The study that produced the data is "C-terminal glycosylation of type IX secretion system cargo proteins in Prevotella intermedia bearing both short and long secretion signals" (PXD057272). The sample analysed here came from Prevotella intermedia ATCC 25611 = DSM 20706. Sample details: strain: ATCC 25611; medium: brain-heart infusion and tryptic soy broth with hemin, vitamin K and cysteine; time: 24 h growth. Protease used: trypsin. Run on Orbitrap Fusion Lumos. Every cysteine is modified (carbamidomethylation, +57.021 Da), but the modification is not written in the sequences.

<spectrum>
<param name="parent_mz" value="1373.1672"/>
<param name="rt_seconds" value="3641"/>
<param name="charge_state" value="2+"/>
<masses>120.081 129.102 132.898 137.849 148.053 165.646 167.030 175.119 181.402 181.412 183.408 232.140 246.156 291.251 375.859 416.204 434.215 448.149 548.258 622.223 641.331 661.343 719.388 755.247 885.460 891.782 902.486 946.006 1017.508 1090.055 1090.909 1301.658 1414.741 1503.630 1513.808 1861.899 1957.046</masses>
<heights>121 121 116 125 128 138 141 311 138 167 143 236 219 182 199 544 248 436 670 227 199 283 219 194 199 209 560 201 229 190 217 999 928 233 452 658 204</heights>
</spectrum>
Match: M(ox)ANDLNDGGTNLVLGNLDQLINW(ox)GR, 0.40
Observed mass: 2744.320 Da
Explained peaks: 175.119 [y1+]; 232.140 [y2+]; 416.204 [y3-H2O+]; 434.215 [y3+]; 448.149 [b4+]; 548.258 [y4+]; 661.343 [y5+]; 885.460 [y7-NH3+]; 902.486 [y7+]; 1017.508 [y8+]; 1301.658 [y11+]; 1414.741 [y12+]; 1513.808 [y13+]